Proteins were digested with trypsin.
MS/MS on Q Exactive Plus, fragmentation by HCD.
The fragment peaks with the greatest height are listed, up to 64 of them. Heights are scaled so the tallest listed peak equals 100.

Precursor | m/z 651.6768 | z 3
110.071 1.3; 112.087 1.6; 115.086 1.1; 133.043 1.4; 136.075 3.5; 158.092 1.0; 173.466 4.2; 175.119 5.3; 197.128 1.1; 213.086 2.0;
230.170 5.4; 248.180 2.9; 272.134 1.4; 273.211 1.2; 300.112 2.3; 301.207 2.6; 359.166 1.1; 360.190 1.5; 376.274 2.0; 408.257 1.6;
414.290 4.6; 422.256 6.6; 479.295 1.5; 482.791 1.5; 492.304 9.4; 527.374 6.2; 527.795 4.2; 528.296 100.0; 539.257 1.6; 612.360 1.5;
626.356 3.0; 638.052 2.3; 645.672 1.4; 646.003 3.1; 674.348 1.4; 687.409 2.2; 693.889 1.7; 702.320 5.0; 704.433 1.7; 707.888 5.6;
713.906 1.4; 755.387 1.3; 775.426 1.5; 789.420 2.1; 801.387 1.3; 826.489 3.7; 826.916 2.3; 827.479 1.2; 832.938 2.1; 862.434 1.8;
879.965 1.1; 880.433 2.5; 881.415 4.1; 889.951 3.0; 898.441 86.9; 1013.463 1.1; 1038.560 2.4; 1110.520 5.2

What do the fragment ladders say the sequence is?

The neutral mass is 1952.009 Da for the 3+ precursor at m/z 651.6768.

Reading from the C-terminal end, the y series starts at water plus a proton (19.018):
y1 175.119: +156.101 = R
y ion 539.257: +364.138 = a gap, not read here
y ion 702.320: +163.063 = Y
y ion 801.387: +99.067 = V
y ion 898.441: +97.054 = P
y ion 1013.463: +115.022 = D
y ion 1110.520: +97.057 = P
MH+ minus the last y ion: 842.50 = a gap, not read here

We read the b series from the N-terminus, starting from a proton (1.007):
b1 301.207: +300.200 = A with the terminal +229.16
b2 414.290: +113.083 = L/I
b3 527.374: +113.084 = L/I
b4 687.409: +160.035 = C(+57.02)

Joining the ladders at b 687.409 and y 1110.520: 156.09 = R

Reading, N- to C-terminus: (+229.16)-ALLC(+57.02)RPDPVY<364.138>R (unresolved stretches are given as masses). L is written for L/I.

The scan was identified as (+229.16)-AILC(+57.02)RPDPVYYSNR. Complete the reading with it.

YSN weighs 364.138, for the gap of 364.138.
Its calculated mass is 1952.014 Da, and the precursor gives 1952.009.

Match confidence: 99%
Peaks accounted for:
528.296: b7++
898.441: y7+
422.256: b5++
527.374: b3+
707.888: b10++
230.170: cleaved tag
175.119: y1+
1110.520: y9+
702.320: y5+
414.290: b2+
881.415: y7-NH3+
136.075: Imm-Y
646.003: precursor-NH3+++
626.356: b9++
889.951: b13++
301.207: b1+
880.433: y7-H2O+
1038.560: b7-NH3+
826.916: y13++
687.409: b4+
832.938: b12++
789.420: b11++
213.086: internal-PD
539.257: y4+
112.087: Imm-R-NH3
360.190: internal-PVY
645.672: precursor-H2O+++
272.134: y2-NH3+
133.043: Imm-C(cam)
801.387: y6+
273.211: a1+
1013.463: y8+
197.128: internal-PV
359.166: y3-NH3+
158.092: y1-NH3+